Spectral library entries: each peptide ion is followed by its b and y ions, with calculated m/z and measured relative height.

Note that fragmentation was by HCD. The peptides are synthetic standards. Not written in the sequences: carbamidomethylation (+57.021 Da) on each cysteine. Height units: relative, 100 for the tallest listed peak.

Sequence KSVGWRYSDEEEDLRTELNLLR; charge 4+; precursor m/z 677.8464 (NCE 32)
175.119 = 10 [y1]
216.134 = 3 [b2]
288.203 = 1 [y2]
315.203 = 1 [b3]
357.706 = 1 [b6++]
372.224 = 1 [b4]
401.287 = 1 [y3]
439.238 = 1 [b7++]
482.754 = 1 [b8++]
507.806 = 1 [y8++]
515.330 = 1 [y4]
540.267 = 3 [b9++]
558.303 = 1 [b5]
564.348 = 100 [y9++]
604.788 = 1 [b10++]
617.627 = 1 [b15+++]
621.862 = 3 [y10++]
628.414 = 2 [y5]
686.383 = 3 [y11++]
694.324 = 1 [b17+++]
714.405 = 1 [b6]
717.694 = 1 [y17+++]
732.019 = 1 [b18+++]
733.831 = 1 [b12++]
750.904 = 3 [y12++]
757.457 = 1 [y6]
770.033 = 1 [b19+++]
779.721 = 3 [y18+++]
791.344 = 14 [b13++]
798.728 = 16 [y19+++]
815.426 = 7 [y13++]
831.750 = 20 [y20+++]
845.422 = 1 [b21+++]
858.504 = 2 [y7]
860.761 = 59 [y21+++]
872.939 = 1 [y14++]
916.455 = 1 [y15++]
997.987 = 1 [y16++]
1154.546 = 1 [b19++]

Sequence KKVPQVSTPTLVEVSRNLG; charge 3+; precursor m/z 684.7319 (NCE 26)
129.102 = 21 [b2++]
189.123 = 7 [y2]
356.266 = 16 [b3]
434.766 = 10 [b8++]
437.243 = 7 [y8++]
459.267 = 12 [y4]
533.816 = 15 [b10++]
546.299 = 49 [y5]
590.358 = 51 [b11++]
592.835 = 20 [y11++]
639.893 = 37 [b12++]
645.368 = 51 [y6]
680.445 = 12 [b6]
704.414 = 27 [b13++]
753.948 = 8 [b14++]
767.477 = 7 [b7]
774.410 = 100 [y7]
848.965 = 7 [y16++]
868.525 = 18 [b8]
873.479 = 57 [y8]
932.536 = 31 [b17++]
986.563 = 14 [y9]
1087.611 = 9 [y10]
1179.710 = 15 [b11]
1184.663 = 17 [y11]

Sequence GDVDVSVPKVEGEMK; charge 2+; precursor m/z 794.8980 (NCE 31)
147.113 = 6 [y1]
173.056 = 4 [b2]
272.124 = 11 [b3]
278.153 = 13 [y2]
387.151 = 38 [b4]
407.196 = 1 [y3]
459.242 = 9 [y8++]
464.217 = 10 [y4]
486.219 = 10 [b5]
508.776 = 1 [y9++]
552.292 = 3 [y10++]
573.251 = 8 [b6]
593.260 = 10 [y5]
601.826 = 9 [y11++]
659.340 = 8 [y12++]
672.320 = 3 [b7]
692.328 = 9 [y6]
708.874 = 8 [y13++]
766.387 = 1 [y14++]
820.423 = 3 [y7]
917.476 = 100 [y8]
996.536 = 2 [b10]
1016.544 = 13 [y9]
1103.577 = 41 [y10]
1125.579 = 2 [b11]
1202.645 = 7 [y11]
1311.643 = 3 [b13]
1317.672 = 7 [y12]
1442.683 = 1 [b14]

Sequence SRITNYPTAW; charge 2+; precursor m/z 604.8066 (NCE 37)
205.097 = 100 [y1]
244.140 = 9 [b2]
276.134 = 38 [y2]
357.224 = 3 [b3]
368.193 = 6 [b6++]
458.272 = 6 [b4]
474.235 = 15 [y4]
572.315 = 67 [b5]
735.378 = 88 [b6]
832.431 = 4 [b7]
933.479 = 32 [b8]
1004.516 = 26 [b9]

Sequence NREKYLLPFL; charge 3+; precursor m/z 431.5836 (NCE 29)
132.102 = 100 [y1]
279.170 = 11 [y2]
376.223 = 7 [y3]
400.194 = 3 [b3]
402.722 = 25 [b6++]
459.264 = 71 [b7++]
507.790 = 19 [b8++]
511.800 = 6 [y8++]
528.289 = 7 [b4]
581.324 = 14 [b9++]
691.352 = 5 [b5]
804.436 = 13 [b6]
917.520 = 14 [b7]

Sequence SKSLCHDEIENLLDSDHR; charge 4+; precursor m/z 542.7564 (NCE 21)
156.593 = 3 [y2++]
175.119 = 4 [y1]
216.134 = 8 [b2]
257.622 = 5 [y4++]
312.178 = 7 [y2]
315.136 = 12 [y5++]
357.174 = 3 [b6++]
371.678 = 8 [y6++]
414.687 = 5 [b7++]
427.205 = 4 [y3]
428.220 = 7 [y7++]
438.531 = 5 [b11+++]
476.226 = 3 [b12+++]
479.208 = 3 [b8++]
513.921 = 2 [b13+++]
514.237 = 18 [y4]
535.750 = 5 [b9++]
600.272 = 6 [b10++]
606.304 = 3 [y10++]
629.264 = 75 [y5]
651.630 = 66 [y16+++]
657.293 = 74 [b11++]
670.826 = 3 [y11++]
713.835 = 100 [b12++]
728.339 = 4 [y12++]
742.348 = 18 [y6]
855.432 = 3 [y7]
928.920 = 3 [b16++]

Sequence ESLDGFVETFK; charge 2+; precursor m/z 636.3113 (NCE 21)
147.113 = 15 [y1]
217.082 = 22 [b2]
294.181 = 18 [y2]
330.166 = 7 [b3]
385.708 = 1 [y6++]
395.229 = 33 [y3]
414.219 = 1 [y7++]
445.193 = 14 [b4]
471.732 = 6 [y8++]
502.214 = 3 [b5]
524.271 = 71 [y4]
528.274 = 31 [y9++]
571.790 = 7 [y10++]
623.340 = 100 [y5]
649.283 = 5 [b6]
748.351 = 3 [b7]
770.408 = 27 [y6]
827.430 = 73 [y7]
877.394 = 2 [b8]
942.457 = 70 [y8]
978.441 = 1 [b9]
1055.541 = 22 [y9]
1125.510 = 1 [b10]
1142.573 = 3 [y10]

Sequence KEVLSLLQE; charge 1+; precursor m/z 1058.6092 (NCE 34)
148.060 = 1 [y1]
258.145 = 34 [b2]
276.119 = 22 [y2]
357.213 = 40 [b3]
389.203 = 12 [y3]
470.297 = 66 [b4]
502.287 = 3 [y4]
557.329 = 56 [b5]
589.319 = 3 [y5]
670.413 = 100 [b6]
702.403 = 4 [y6]
783.497 = 77 [b7]
801.472 = 2 [y7]
911.556 = 28 [b8]

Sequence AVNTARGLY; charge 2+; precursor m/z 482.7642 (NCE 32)
171.113 = 19 [b2]
182.081 = 13 [y1]
285.156 = 3 [b3]
295.165 = 1 [y2]
340.690 = 1 [y6++]
352.187 = 1 [y3]
386.203 = 1 [b4]
397.711 = 1 [y7++]
508.288 = 4 [y4]
579.325 = 17 [y5]
613.342 = 6 [b6]
670.363 = 2 [b7]
680.373 = 25 [y6]
783.447 = 5 [b8]
794.416 = 100 [y7]
893.484 = 3 [y8]

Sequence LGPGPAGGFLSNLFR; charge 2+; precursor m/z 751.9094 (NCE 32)
171.113 = 1 [b2]
175.119 = 5 [y1]
268.166 = 2 [b3]
322.187 = 4 [y2]
325.187 = 6 [b4]
422.240 = 1 [b5]
435.271 = 2 [y3]
493.277 = 3 [b6]
541.293 = 1 [y10++]
549.314 = 4 [y4]
550.298 = 1 [b7]
589.819 = 44 [y11++]
607.320 = 1 [b8]
618.330 = 15 [y12++]
636.346 = 14 [y5]
666.857 = 100 [y13++]
695.367 = 27 [y14++]
749.430 = 13 [y6]
754.388 = 1 [b9]
867.472 = 1 [b10]
896.499 = 9 [y7]
953.520 = 16 [y8]
954.504 = 7 [b11]
1010.542 = 42 [y9]
1068.547 = 1 [b12]
1081.579 = 14 [y10]
1178.632 = 27 [y11]
1181.631 = 1 [b13]
1235.653 = 22 [y12]
1332.706 = 2 [y13]
1389.727 = 1 [y14]

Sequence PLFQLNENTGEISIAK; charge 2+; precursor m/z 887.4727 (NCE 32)
147.113 = 19 [y1]
211.144 = 100 [b2]
218.150 = 43 [y2]
331.234 = 12 [y3]
358.213 = 41 [b3]
418.266 = 47 [y4]
486.271 = 50 [b4]
531.350 = 20 [y5]
599.355 = 19 [b5]
660.393 = 6 [y6]
713.398 = 7 [b6]
717.414 = 22 [y7]
818.462 = 18 [y8]
842.441 = 10 [b7]
932.505 = 25 [y9]
956.484 = 6 [b8]
1057.531 = 4 [b9]
1061.547 = 24 [y10]
1175.590 = 56 [y11]
1243.595 = 13 [b11]
1288.674 = 44 [y12]
1356.679 = 3 [b12]
1416.733 = 16 [y13]
1563.801 = 14 [y14]